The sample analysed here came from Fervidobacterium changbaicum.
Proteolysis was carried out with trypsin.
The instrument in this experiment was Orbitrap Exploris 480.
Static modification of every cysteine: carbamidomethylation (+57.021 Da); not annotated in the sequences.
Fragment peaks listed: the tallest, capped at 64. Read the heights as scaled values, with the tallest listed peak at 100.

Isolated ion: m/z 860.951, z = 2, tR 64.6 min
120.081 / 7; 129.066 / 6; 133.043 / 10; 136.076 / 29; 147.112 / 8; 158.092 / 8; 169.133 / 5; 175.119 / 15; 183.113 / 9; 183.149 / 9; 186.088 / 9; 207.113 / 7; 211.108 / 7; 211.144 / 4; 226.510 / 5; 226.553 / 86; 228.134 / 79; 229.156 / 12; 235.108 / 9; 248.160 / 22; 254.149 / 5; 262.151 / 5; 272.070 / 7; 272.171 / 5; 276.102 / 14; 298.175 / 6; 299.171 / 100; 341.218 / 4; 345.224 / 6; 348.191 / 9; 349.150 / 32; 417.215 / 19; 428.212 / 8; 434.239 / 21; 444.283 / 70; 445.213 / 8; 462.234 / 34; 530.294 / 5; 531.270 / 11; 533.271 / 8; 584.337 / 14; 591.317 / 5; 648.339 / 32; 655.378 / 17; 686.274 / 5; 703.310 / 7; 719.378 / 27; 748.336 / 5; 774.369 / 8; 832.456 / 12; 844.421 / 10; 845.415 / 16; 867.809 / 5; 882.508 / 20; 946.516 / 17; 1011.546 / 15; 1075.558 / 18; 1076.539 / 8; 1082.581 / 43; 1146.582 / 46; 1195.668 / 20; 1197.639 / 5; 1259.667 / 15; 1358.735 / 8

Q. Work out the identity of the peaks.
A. 299.171 [b3]; 228.134 [b2]; 444.283 [y4]; 1146.582 [y11]; 1082.581 [y11-64]; 462.234 [b4]; 349.150 [NAY internal]; 648.339 [y6]; 136.076 [imm Y]; 719.378 [y7]; 248.160 [y2]; 434.239 [a4]; 882.508 [y9-64]; 1195.668 [y12-64]; 1075.558 [y10]; 946.516 [y9]; 655.378 [y7-64]; 1259.667 [y12]; 1011.546 [y10-64]; 276.102 [AGM(+15.99) internal]; 584.337 [y6-64]; 832.456 [y8]; 235.108 [AY internal]; 348.191 [AYI internal]; 186.088 [NA internal]; 1358.735 [y13-64]; 147.112 [y1]; 158.092 [NA-28 internal]; 428.212 [IAEN internal]; 445.213 [b4-17]; 207.113 [AY-28 internal]; 211.108 [b2-17]; 298.175 [PVT internal]; 129.066 [AG internal]; 591.317 [y5]

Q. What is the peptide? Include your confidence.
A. INAYIAENLAGM(+15.99)PVTK (confidence 99%)

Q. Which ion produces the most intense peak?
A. At m/z 299.171: b3, corresponding to the first 3 residues (INA), charge 1+.